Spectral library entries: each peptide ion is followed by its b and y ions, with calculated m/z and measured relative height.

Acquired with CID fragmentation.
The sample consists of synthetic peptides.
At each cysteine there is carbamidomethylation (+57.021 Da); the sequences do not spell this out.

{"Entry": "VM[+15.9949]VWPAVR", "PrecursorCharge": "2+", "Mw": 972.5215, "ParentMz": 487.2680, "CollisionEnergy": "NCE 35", "data": {"175.119": [0.02, "y1"],"247.111": [0.36, "b2"],"274.187": [0.01, "y2"],"345.224": [0.02, "y3"],"346.180": [0.25, "b3"],"437.734": [0.15, "y7++"],"442.277": [0.50, "y4"],"532.259": [0.21, "b4"],"628.357": [0.49, "y5"],"629.312": [0.13, "b5"],"700.349": [0.02, "b6"],"727.425": [1.00, "y6"],"799.417": [0.05, "b7"],"874.460": [0.01, "y7"]}}

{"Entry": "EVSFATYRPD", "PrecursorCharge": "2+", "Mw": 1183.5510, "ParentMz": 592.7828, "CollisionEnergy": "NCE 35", "data": {"229.118": [0.13, "b2"],"231.098": [0.75, "y2"],"316.150": [0.05, "b3"],"326.158": [0.04, "y5++"],"387.199": [0.51, "y3"],"435.211": [0.11, "y7++"],"463.219": [0.11, "b4"],"477.738": [0.22, "b8++"],"478.727": [0.22, "y8++"],"526.264": [0.85, "b9++"],"528.261": [0.11, "y9++"],"534.256": [0.36, "b5"],"550.262": [0.80, "y4"],"635.304": [0.09, "b6"],"651.310": [0.96, "y5"],"722.347": [0.71, "y6"],"798.367": [0.11, "b7"],"869.415": [0.22, "y7"],"954.468": [1.00, "b8"],"956.447": [0.62, "y8"],"1051.521": [0.04, "b9"]}}

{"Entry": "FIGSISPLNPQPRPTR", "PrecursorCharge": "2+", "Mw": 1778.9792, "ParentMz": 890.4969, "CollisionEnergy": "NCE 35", "data": {"261.160": [0.08, "b2"],"276.167": [0.03, "y2"],"318.181": [0.08, "b3"],"373.219": [0.47, "y3"],"405.213": [0.13, "b4"],"483.267": [0.11, "y8++"],"518.297": [0.05, "b5"],"529.320": [0.05, "y4"],"539.809": [0.05, "y9++"],"588.336": [0.89, "y10++"],"605.329": [0.08, "b6"],"626.373": [0.32, "y5"],"631.852": [0.63, "y11++"],"688.394": [0.29, "y12++"],"702.382": [0.21, "b7"],"704.391": [0.08, "b13++"],"731.910": [0.37, "y13++"],"752.917": [0.13, "b14++"],"760.421": [0.97, "y14++"],"803.441": [0.24, "b15++"],"815.466": [0.21, "b8"],"816.963": [0.29, "y15++"],"851.485": [1.00, "y7"],"929.509": [0.24, "b9"],"965.528": [0.24, "y8"],"1026.562": [0.05, "b10"],"1078.612": [0.08, "y9"],"1154.620": [0.13, "b11"],"1175.664": [0.37, "y10"],"1251.673": [0.03, "b12"],"1262.696": [0.34, "y11"],"1375.781": [0.05, "y12"],"1407.774": [0.61, "b13"],"1504.827": [0.08, "b14"],"1519.834": [0.08, "y14"],"1605.875": [0.34, "b15"],"1632.918": [0.03, "y15"]}}

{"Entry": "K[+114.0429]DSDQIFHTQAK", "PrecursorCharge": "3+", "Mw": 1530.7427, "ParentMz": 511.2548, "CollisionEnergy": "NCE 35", "data": {"147.113": [0.02, "y1"],"218.150": [0.04, "y2"],"292.661": [0.15, "y5++"],"344.648": [0.04, "b5++"],"346.208": [0.02, "y3"],"358.172": [0.11, "b2"],"366.195": [0.23, "y6++"],"401.190": [0.06, "b6++"],"422.737": [0.09, "y7++"],"445.204": [0.05, "b3"],"447.256": [0.31, "y4"],"486.767": [1.00, "y8++"],"543.254": [0.09, "b8++"],"544.280": [0.09, "y9++"],"560.231": [0.21, "b4"],"584.315": [0.39, "y5"],"587.796": [0.89, "y10++"],"593.778": [0.06, "b9++"],"645.310": [0.55, "y11++"],"657.807": [0.05, "b10++"],"688.290": [0.27, "b5"],"693.326": [0.24, "b11++"],"731.383": [0.39, "y6"],"801.374": [0.17, "b6"],"844.468": [0.05, "y7"],"948.442": [0.03, "b7"],"972.526": [0.01, "y8"]}}

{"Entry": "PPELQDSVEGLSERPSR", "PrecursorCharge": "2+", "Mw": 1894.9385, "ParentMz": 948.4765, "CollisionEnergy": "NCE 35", "data": {"324.155": [0.04, "b3"],"359.204": [0.14, "y3"],"437.239": [0.08, "b4"],"451.246": [0.03, "y8++"],"515.305": [0.16, "y4"],"565.298": [0.12, "b5"],"608.818": [0.26, "y11++"],"644.347": [0.02, "y5"],"666.331": [0.02, "y12++"],"680.325": [1.00, "b6"],"730.360": [0.03, "y13++"],"731.379": [0.05, "y6"],"767.357": [0.02, "b7"],"769.378": [0.05, "b14++"],"786.902": [0.45, "y14++"],"817.905": [0.02, "b15++"],"844.464": [0.03, "y7"],"851.424": [0.65, "y15++"],"861.421": [0.08, "b16++"],"866.425": [0.06, "b8"],"899.950": [0.31, "y16++"],"901.485": [0.46, "y8"],"995.468": [0.27, "b9"],"1030.528": [0.03, "y9"],"1052.490": [0.01, "b10"],"1129.596": [0.02, "y10"],"1165.573": [0.04, "b11"],"1216.628": [0.91, "y11"],"1252.606": [0.01, "b12"],"1331.655": [0.05, "y12"],"1381.648": [0.11, "b13"],"1459.714": [0.01, "y13"],"1537.749": [0.11, "b14"],"1721.834": [0.03, "b16"]}}

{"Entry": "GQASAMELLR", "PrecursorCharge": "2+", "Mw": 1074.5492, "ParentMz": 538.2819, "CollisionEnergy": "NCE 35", "data": {"175.119": [0.08, "y1"],"186.087": [0.25, "b2"],"257.124": [0.22, "b3"],"288.203": [0.15, "y2"],"344.156": [0.08, "b4"],"401.287": [0.15, "y3"],"415.194": [0.15, "b5"],"445.742": [0.06, "y8++"],"509.771": [0.03, "y9++"],"530.330": [0.41, "y4"],"546.234": [0.04, "b6"],"661.370": [0.55, "y5"],"675.277": [0.07, "b7"],"732.407": [0.32, "y6"],"788.361": [0.12, "b8"],"819.439": [0.74, "y7"],"890.476": [1.00, "y8"],"901.445": [0.17, "b9"]}}

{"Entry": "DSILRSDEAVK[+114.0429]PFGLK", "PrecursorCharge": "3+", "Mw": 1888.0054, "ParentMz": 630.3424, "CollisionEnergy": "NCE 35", "data": {"203.066": [0.01, "b2"],"260.197": [0.02, "y2"],"316.150": [0.03, "b3"],"317.218": [0.04, "y3"],"394.201": [0.02, "b7++"],"402.242": [0.23, "y6++"],"429.234": [0.02, "b4"],"451.777": [0.28, "y7++"],"458.722": [0.03, "b8++"],"464.287": [0.04, "y4"],"487.295": [0.16, "y8++"],"494.241": [0.11, "b9++"],"543.775": [0.07, "b10++"],"551.816": [0.07, "y9++"],"561.340": [1.00, "y5"],"585.336": [0.07, "b5"],"609.330": [0.08, "y10++"],"652.846": [0.01, "y11++"],"664.844": [0.11, "b11++"],"672.367": [0.05, "b6"],"713.370": [0.01, "b12++"],"730.896": [0.15, "y12++"],"786.904": [0.02, "b13++"],"787.394": [0.50, "b7"],"803.477": [0.47, "y6"],"815.415": [0.04, "b14++"],"843.981": [0.20, "y14++"],"871.957": [0.08, "b15++"],"887.497": [0.03, "y15++"],"902.546": [0.15, "y7"],"916.437": [0.15, "b8"],"973.583": [0.04, "y8"],"987.474": [0.31, "b9"],"1086.543": [0.32, "b10"]}}

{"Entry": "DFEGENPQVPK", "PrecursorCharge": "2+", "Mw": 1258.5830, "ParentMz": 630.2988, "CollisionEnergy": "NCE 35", "data": {"244.166": [0.46, "y2"],"263.103": [0.05, "b2"],"343.234": [0.06, "y3"],"392.145": [0.05, "b3"],"449.167": [0.01, "b4"],"499.251": [0.10, "y9++"],"568.345": [0.18, "y5"],"578.209": [0.08, "b5"],"682.388": [0.13, "y6"],"692.252": [0.11, "b6"],"811.431": [0.03, "y7"],"868.452": [0.18, "y8"],"917.364": [0.07, "b8"],"997.495": [0.07, "y9"],"1016.432": [1.00, "b9"],"1113.485": [0.01, "b10"]}}

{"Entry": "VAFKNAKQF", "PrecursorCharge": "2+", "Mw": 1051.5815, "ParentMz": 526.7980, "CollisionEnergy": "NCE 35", "data": {"166.086": [0.04, "y1"],"171.113": [0.11, "b2"],"294.145": [0.22, "y2"],"318.181": [0.07, "b3"],"368.211": [0.05, "y6++"],"380.229": [0.06, "b7++"],"422.240": [0.12, "y3"],"441.745": [0.95, "y7++"],"444.259": [0.90, "b8++"],"446.276": [0.07, "b4"],"477.264": [0.49, "y8++"],"493.277": [0.07, "y4"],"560.319": [0.08, "b5"],"607.320": [0.29, "y5"],"631.356": [0.24, "b6"],"735.415": [0.19, "y6"],"759.451": [1.00, "b7"],"882.483": [0.29, "y7"],"887.510": [0.03, "b8"],"953.520": [0.02, "y8"]}}

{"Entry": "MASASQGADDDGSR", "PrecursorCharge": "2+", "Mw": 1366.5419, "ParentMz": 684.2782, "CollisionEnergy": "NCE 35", "data": {"203.085": [0.01, "b2"],"262.151": [0.01, "y2"],"290.117": [0.06, "b3"],"319.172": [0.10, "y3"],"361.154": [0.04, "b4"],"434.199": [0.09, "y4"],"448.186": [0.05, "b5"],"460.689": [0.02, "y9++"],"504.205": [0.09, "y10++"],"539.723": [0.06, "y11++"],"549.226": [0.13, "y5"],"576.245": [0.15, "b6"],"583.239": [0.42, "y12++"],"618.758": [0.06, "y13++"],"633.266": [0.04, "b7"],"664.253": [0.31, "y6"],"704.303": [0.04, "b8"],"735.290": [0.20, "y7"],"792.312": [1.00, "y8"],"819.330": [0.08, "b9"],"920.370": [0.21, "y9"],"934.357": [0.06, "b10"],"1007.402": [0.53, "y10"],"1049.384": [0.07, "b11"],"1078.440": [0.12, "y11"],"1165.472": [0.17, "y12"],"1193.438": [0.01, "b13"],"1236.509": [0.02, "y13"]}}